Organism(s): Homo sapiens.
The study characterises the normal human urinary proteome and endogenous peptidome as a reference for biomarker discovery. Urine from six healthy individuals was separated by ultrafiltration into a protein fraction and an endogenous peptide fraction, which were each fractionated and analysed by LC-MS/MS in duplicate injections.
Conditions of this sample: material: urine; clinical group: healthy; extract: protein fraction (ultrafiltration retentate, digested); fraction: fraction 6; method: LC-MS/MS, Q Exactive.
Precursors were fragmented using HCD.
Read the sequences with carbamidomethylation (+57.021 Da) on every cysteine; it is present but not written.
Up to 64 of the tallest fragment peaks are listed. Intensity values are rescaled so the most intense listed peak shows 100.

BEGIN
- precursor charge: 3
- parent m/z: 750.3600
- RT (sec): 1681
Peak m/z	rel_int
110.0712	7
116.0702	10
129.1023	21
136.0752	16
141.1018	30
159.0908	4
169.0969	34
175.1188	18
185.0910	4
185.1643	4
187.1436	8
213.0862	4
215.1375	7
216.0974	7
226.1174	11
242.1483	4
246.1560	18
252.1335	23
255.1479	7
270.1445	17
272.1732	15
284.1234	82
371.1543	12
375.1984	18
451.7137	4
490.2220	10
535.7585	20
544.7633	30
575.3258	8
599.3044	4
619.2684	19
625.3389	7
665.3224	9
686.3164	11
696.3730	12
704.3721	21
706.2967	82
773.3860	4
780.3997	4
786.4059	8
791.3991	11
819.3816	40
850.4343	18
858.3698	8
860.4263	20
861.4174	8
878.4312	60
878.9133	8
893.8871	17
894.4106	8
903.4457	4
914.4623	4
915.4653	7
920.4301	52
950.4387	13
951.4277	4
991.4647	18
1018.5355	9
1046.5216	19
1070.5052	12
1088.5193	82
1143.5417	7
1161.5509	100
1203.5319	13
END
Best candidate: FRSALESSPADPATLSEDEAR
Estimated confidence: near certain
Chemical formula: C94H149N27O37
Monoisotopic mass: 2248.0608 Da
Precursor mass error: -1.2 ppm
Source protein: Calcitonin (CALCA, P01258)
Position in protein: 28-48
Organism: Homo sapiens
Neutral mass: 2248.058 Da
Order taken from the database: F1-A4, P9-A10
Interpreted peaks: 141.1018 [int(PA-CO)] | 169.0969 [int(PA)] | 175.1188 [y1] | 185.0910 [int(SP)] | 187.1436 [int(TL-CO)] | 213.0862 [int(DP)] | 215.1375 [int(TL)] | 246.1560 [y2] | 252.1335 [int(PAT-H2O)] | 270.1445 [int(PAT)] | 284.1234 [int(PAD)] | 371.1543 [int(SPAD)] | 375.1984 [y3] | 451.7137 [y8-H2O++] | 490.2220 [y4] | 535.7585 [y10-H2O++] | 544.7633 [y10++] | 575.3258 [b5] | 599.3044 [int(PATLSE)] | 619.2684 [y5] | 665.3224 [b13++] | 686.3164 [y13++] | 704.3721 [b6] | 706.2967 [y6] | 773.3860 [b7-H2O] | 791.3991 [b7] | 819.3816 [y7] | 850.4343 [a8] | 860.4263 [b8-H2O] | 861.4174 [b8-NH3] | 878.4312 [b8] | 894.4106 [y17++] | 920.4301 [y8] | 991.4647 [y9] | 1046.5216 [b10] | 1070.5052 [y10-H2O] | 1088.5193 [y10] | 1143.5417 [b11-H2O] | 1161.5509 [b11] | 1203.5319 [y11]